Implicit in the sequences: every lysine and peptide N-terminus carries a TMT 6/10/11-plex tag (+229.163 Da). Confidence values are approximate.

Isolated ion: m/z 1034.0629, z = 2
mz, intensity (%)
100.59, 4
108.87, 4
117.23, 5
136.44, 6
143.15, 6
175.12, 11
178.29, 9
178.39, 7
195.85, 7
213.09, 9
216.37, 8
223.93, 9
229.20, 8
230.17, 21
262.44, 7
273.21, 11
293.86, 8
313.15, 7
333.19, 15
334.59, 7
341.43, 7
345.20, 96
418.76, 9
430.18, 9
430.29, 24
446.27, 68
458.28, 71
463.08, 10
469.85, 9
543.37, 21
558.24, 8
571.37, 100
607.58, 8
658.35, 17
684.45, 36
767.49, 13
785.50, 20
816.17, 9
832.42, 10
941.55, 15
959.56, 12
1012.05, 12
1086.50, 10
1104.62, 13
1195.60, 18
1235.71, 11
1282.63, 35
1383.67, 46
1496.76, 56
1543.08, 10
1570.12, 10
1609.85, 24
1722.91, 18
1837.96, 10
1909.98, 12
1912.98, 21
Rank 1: DLLLTSSYLSSPDITGR 0.99
Elemental formula: C88[13C]4H152N21[15N]O31
Calculated monoisotopic mass: 2066.1098 Da
Intensity explained: 74%
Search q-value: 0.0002
Residues whose order the peaks leave open: Y8-L9, P12-D13, T15-G16
Annotation:
* 175.12 = y1
* 213.09 = int PD
* 230.17 = whole tag
* 333.19 = y3
* 345.20 = b1
* 430.29 = a2
* 446.27 = y4
* 458.28 = b2
* 543.37 = a3
* 571.37 = b3
* 658.35 = y6
* 684.45 = b4
* 767.49 = b5-H2O
* 785.50 = b5
* 832.42 = y8
* 941.55 = b7-H2O
* 959.56 = b7
* 1104.62 = b8-H2O
* 1195.60 = y11
* 1235.71 = b9
* 1282.63 = y12
* 1383.67 = y13
* 1496.76 = y14
* 1609.85 = y15
* 1722.91 = y16

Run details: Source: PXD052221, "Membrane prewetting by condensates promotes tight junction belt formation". The sample under study is from Canis lupus familiaris. Protein cleavage by trypsin. Measurements were performed with Orbitrap Fusion Lumos as the instrument.